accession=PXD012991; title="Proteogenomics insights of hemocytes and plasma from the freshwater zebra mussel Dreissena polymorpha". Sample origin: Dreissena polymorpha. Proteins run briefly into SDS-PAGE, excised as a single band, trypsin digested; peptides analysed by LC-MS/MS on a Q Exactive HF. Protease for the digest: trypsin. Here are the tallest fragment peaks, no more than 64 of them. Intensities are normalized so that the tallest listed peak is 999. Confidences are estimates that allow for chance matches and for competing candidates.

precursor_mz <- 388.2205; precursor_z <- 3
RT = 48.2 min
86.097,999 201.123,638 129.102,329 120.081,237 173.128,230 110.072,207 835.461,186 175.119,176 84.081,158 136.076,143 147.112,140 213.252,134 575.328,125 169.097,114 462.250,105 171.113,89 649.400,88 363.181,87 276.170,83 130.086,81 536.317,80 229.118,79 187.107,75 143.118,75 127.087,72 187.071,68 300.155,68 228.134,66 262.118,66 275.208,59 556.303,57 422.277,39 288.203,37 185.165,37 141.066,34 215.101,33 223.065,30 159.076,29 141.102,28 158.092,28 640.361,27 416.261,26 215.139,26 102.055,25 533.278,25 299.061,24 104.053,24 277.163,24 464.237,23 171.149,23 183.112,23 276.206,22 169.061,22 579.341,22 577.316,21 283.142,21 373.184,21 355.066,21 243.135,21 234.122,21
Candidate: VDLGEINFKK (confidence 99%)
Theoretical neutral mass: 1161.6394 Da
Matched intensity: 44%
Matched peaks: 147.112 -> y1, 275.208 -> y2, 422.277 -> y3, 536.317 -> y4, 649.400 -> y5, 835.461 -> y7, 215.101 -> b2, 129.102 -> y1-H2O, 130.086 -> y1-NH3, 187.107 -> a2, 300.155 -> int LGE, 84.081 -> Imm-K-NH3, 86.097 -> Imm-L/I, 102.055 -> Imm-E, 120.081 -> Imm-F